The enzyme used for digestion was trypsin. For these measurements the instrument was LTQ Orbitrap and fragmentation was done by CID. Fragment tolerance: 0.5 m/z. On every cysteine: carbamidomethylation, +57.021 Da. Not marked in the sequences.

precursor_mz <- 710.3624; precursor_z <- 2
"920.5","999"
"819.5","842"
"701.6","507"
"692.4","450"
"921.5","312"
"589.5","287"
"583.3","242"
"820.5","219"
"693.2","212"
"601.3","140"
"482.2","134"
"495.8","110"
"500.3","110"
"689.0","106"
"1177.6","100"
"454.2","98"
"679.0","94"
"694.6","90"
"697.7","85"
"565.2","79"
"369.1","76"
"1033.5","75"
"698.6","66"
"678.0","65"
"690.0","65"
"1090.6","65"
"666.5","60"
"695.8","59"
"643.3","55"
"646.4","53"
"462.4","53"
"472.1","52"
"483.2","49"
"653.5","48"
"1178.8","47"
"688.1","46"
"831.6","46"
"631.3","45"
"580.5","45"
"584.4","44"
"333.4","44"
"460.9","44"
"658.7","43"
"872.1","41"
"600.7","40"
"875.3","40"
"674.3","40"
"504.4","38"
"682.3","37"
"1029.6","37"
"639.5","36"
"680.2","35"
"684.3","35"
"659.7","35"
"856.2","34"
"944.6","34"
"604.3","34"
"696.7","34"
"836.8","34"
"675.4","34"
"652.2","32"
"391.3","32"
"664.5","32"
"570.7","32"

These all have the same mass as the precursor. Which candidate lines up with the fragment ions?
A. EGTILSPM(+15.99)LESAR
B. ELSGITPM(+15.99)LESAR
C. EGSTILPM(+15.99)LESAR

Which one? B, ELSGITPM(+15.99)LESAR. b and y ion matches: 6 for A, 12 for B and 5 for C.

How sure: 0.99
Fragment assignments: y7 = 819.5 | y8 = 920.5 | y9 = 1033.5 | y10 = 1090.6 | y11 = 1177.6 | y11++ = 589.5 | b5 = 500.3 | b6 = 601.3 | b4-H2O = 369.1 | b5-H2O = 482.2 | b6-H2O = 583.3 | parent-H2O++ = 701.6 | b5-H2O iso1 = 483.2 | b6-H2O iso1 = 584.4 | y7 iso1 = 820.5 | y8 iso1 = 921.5 | y11 iso1 = 1178.8